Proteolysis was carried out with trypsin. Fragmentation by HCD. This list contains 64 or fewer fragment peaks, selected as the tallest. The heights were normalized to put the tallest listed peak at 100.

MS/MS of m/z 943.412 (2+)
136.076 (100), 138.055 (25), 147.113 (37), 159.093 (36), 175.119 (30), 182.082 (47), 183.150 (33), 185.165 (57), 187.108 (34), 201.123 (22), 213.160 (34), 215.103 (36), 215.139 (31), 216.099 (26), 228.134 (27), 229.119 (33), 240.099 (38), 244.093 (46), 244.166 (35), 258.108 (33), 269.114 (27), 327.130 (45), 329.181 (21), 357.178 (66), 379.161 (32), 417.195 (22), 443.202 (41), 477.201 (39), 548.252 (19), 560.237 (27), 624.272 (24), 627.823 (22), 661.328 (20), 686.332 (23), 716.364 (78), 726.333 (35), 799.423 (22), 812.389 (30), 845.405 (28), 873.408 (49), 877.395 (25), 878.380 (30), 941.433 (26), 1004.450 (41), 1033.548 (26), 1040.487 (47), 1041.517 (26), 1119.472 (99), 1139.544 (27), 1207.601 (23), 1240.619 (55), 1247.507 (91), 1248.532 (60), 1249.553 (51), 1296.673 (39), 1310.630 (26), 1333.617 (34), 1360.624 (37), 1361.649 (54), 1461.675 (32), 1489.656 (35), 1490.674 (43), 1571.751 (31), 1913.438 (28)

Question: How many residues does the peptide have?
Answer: The peptide has 15 residues.

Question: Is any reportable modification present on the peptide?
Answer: No.

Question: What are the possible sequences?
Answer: DGNRPWFMDQIEQSY 99%

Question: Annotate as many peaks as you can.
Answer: 182.08 -> y1 +Y, 269.11 -> y2 +S, 443.20 -> b4, 726.33 -> b6 +PW, 873.41 -> b7 +F, 1004.45 -> b8 +M, 1119.47 -> b9 +D, 560.24 -> b9^2+, 1247.51 -> b10 +Q, 624.27 -> b10^2+, 1360.62 -> b11 +I, 1489.66 -> b12 +E, 379.16 -> y3-H2O, 877.40 -> y14-NH3^2+, 845.41 -> a7, 357.18 -> DQI internal, 136.08 -> imm(Y), 159.09 -> imm(W)

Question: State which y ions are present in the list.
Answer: y1 and y2.

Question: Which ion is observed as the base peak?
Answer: The peak at m/z 136.076 belongs to imm(Y), i.e. the immonium ion of tyrosine.

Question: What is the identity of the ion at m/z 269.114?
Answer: m/z 269.114 is y2: the last 2 residues (SY), charge 1+.